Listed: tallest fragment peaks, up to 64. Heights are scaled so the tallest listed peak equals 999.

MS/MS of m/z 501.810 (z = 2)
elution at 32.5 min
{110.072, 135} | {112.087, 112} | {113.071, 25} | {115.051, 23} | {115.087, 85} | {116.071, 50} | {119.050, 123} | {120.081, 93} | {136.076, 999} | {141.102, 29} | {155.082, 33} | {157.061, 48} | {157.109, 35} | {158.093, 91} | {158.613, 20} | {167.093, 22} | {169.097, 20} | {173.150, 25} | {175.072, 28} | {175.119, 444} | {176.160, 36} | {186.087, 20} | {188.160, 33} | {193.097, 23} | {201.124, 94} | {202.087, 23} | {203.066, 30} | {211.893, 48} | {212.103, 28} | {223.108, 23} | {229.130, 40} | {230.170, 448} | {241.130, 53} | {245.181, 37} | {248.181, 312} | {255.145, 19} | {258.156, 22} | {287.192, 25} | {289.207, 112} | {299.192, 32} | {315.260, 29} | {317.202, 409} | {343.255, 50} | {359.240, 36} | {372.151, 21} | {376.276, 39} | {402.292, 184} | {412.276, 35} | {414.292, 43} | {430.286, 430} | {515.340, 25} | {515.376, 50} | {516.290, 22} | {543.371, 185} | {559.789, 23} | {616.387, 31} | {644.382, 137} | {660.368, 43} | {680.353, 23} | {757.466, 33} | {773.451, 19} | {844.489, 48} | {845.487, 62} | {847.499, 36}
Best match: (+229.16)-LATEIAR 50%; alternatively (+229.16)-LATELAR 50%
Precursor neutral mass: 1001.605 Da
Peak assignments (first sequence):
m/z 112.087: imm. R-17
m/z 157.109: y1-18
m/z 158.093: y1-17
m/z 175.119: y1
m/z 229.130: y2-17
m/z 230.170: intact tag
m/z 315.260: a1
m/z 343.255: b1
m/z 359.240: y3
m/z 414.292: b2
m/z 515.340: b3
m/z 616.387: a4
m/z 644.382: b4
m/z 660.368: y6
m/z 757.466: b5

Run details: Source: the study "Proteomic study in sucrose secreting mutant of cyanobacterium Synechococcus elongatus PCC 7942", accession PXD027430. The sample is from Synechococcus elongatus PCC 7942 = FACHB-805. Experimental condition: strain: PCC 7942. Digest: trypsin. Which instrument? Q Exactive HF.